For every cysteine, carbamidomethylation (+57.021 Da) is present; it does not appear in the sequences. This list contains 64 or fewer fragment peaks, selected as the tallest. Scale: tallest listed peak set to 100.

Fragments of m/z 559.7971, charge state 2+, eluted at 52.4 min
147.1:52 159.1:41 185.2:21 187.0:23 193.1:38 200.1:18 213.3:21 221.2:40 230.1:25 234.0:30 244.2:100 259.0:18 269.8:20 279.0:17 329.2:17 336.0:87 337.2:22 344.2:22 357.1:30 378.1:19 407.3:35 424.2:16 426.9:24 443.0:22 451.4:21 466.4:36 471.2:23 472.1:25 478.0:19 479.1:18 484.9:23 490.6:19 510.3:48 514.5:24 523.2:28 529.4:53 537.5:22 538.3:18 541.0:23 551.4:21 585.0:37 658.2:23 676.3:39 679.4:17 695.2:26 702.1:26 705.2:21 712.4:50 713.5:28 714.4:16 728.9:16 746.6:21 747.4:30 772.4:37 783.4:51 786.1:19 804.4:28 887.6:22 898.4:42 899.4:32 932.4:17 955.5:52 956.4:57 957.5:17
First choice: YGDAQINLPK
Estimated confidence: very strong, 99%
Chemical formula: C50H79N13O16
Theoretical neutral mass: 1117.5768 Da
Matched intensity: 31%
Bonds covered: 8 of 9
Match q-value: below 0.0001
From protein: tRNA(Ile)-lysidine synthase (tilS, D6GSH2)
Position in protein: 302-311
Residues whose order the peaks leave open: Q5-I6
Peak labels: 147.1 -> y1, 193.1 -> a2, 221.2 -> b2, 244.2 -> y2, 336.0 -> b3, 357.1 -> y3, 471.2 -> y4, 712.4 -> y6, 713.5 -> y6 M+1, 783.4 -> y7, 898.4 -> y8, 955.5 -> y9

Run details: Species: Filifactor alocis. Sample conditions: material: cells; medium: fastidious anaerobe agar; time: 3 days; extract: tryptic digest (PreOmics iST). Protease: trypsin. The instrument in this experiment was Orbitrap Fusion; ions were fragmented by HCD. MS2 resolution: low (0.5 m/z tolerance).